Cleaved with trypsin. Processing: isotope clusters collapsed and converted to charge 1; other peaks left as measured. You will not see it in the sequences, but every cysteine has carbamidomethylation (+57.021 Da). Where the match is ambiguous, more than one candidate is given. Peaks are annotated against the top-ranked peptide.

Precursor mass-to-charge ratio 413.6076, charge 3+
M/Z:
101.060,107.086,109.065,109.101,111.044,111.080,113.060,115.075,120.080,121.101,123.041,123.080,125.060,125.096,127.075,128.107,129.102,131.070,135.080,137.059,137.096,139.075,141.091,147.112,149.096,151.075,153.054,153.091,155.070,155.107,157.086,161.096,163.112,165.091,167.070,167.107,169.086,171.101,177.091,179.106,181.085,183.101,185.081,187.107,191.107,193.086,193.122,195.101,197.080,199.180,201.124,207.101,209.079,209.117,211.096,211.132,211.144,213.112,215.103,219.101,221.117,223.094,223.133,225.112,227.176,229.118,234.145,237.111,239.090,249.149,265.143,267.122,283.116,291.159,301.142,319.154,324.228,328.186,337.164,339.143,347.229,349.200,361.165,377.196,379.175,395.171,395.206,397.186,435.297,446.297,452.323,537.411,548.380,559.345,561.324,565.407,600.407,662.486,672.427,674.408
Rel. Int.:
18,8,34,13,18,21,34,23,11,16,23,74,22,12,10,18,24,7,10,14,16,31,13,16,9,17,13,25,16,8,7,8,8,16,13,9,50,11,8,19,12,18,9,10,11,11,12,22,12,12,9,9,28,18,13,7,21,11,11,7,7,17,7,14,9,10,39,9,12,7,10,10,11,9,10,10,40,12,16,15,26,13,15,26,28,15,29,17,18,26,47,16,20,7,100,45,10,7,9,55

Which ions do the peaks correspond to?
y1 +K (147.112) | y2 +S (234.145) | y3 +L (347.229) | y4 +V (446.297) | y5 +D (561.324) | y6 +I (674.408) | b4 (452.323) | b5 +L (565.407) | y1-H2O (129.102) | y2-NH3++ (109.065) | b4-NH3 (435.297) | b5-NH3 (548.380) | a5 (537.411) | internal LPL (324.228) | internal IDV (328.186)

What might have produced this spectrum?
KLPLLIDVLSK
Probability: 0.99